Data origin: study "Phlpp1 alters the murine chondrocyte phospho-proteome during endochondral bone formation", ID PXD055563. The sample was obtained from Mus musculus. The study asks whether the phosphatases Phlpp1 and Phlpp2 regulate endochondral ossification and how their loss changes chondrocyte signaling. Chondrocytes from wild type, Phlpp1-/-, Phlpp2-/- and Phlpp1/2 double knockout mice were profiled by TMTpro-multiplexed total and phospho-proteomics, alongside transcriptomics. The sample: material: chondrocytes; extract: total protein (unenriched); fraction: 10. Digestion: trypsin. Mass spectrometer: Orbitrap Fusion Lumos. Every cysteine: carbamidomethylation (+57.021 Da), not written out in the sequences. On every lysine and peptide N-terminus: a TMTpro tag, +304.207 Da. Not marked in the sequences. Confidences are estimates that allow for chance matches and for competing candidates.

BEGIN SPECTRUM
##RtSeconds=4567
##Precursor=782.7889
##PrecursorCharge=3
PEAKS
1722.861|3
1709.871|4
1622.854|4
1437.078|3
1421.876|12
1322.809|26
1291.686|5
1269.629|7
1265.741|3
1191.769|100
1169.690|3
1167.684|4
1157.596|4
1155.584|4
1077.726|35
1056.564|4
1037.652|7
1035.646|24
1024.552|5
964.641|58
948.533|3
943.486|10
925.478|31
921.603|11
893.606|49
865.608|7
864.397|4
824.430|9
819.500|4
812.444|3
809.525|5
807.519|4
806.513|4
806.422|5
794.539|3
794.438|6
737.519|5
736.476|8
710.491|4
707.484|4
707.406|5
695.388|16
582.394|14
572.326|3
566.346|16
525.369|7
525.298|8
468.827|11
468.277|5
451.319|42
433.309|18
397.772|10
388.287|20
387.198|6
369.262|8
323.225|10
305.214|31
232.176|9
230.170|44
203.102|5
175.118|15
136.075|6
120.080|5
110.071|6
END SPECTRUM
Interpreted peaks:
451.32 → y1
566.35 → y2
695.39 → y3
824.43 → y4
925.48 → y5
1024.55 → y6
1155.58 → y7
1269.63 → y8
737.52 → b1
369.26 → b1^2+
794.54 → b2
397.77 → b2^2+
893.61 → b3
964.64 → b4
1077.73 → b5
1191.77 → b6
1322.81 → b7
1421.88 → b8
433.31 → y1-H2O
806.42 → y4-H2O
865.61 → a3
305.21 → cleaved tag
Rank 1: KGVAINMVTEEDK (high, 99%)
Modifications: only the fixed ones
Monoisotopic mass: 2345.3446 Da
Matched intensity: 61%
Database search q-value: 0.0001
From protein: Eukaryotic initiation factor 4A-I (Eif4a1, P60843)
Protein positions: 369-381
Organism: Mus musculus
Precursor neutral mass: 2345.345 Da
Likely also present: YGISSMIQSQEKPDR (3+, m/z 783.09): y1 175.12, y3 387.20, b2 525.30, b5 812.44, y4 819.50, b6 943.49, b7 1056.56, y8 1291.69, y11 1622.85, y12 1709.87